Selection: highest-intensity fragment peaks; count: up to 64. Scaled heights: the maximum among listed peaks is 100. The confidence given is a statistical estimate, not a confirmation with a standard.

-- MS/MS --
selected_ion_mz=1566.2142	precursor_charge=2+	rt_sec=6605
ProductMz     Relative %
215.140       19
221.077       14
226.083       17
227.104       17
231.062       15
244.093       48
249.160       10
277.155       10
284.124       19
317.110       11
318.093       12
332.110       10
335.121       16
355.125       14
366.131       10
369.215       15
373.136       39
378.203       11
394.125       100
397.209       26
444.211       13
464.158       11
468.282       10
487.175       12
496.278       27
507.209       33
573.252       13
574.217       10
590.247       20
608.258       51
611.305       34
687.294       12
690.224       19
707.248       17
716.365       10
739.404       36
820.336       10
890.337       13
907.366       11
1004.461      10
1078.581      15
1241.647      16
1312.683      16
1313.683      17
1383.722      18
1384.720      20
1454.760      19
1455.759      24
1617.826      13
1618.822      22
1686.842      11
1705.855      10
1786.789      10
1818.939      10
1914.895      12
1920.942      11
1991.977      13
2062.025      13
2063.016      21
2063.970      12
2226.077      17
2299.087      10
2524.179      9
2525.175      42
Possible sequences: {"DDYLTPEGLVDKPELYAAAYSLNEENSD": "90%"}
Elemental formula: C137H203N31O53; Precursor error: -0.1 ppm; Explained intensity: 50%; Backbone bonds with an ion: 11 of 27; Measured neutral mass: 3130.414 Da; Termini: one end was not made by the enzyme
Peak labels: 394.125 (b3); 608.258 (b5); 373.136 (int(NEE)); 611.305 (int(PEGLVD)); 507.209 (b4); 496.278 (int(PEGLV)); 397.209 (int(PEGL)); 590.247 (b5-18); 690.224 (y6-17); 284.124 (int(PEG)); 707.248 (y6); 335.121 (y3); 231.062 (b2); 221.077 (y2); 355.125 (int(NEE-18)); 890.337 (y8-17); 444.211 (int(SLNE)); 687.294 (b6-18); 318.093 (y3-17); 378.203 (int(YLT)); 464.158 (y4); 907.366 (y8); 317.110 (y3-18); 1004.461 (b9); 468.282 (int(KPEL)); 820.336 (y7); 366.131 (a3); 2524.179 (y23)

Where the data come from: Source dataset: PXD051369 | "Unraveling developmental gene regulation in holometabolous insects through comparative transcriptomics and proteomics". Sample source (organism): Bombyx mori. The sample: material: whole animal; time: egg, freshly laid (white); stage: egg. Enzyme used for proteolysis: trypsin. Acquisition details: instrument Orbitrap Exploris 480, fragmentation HCD.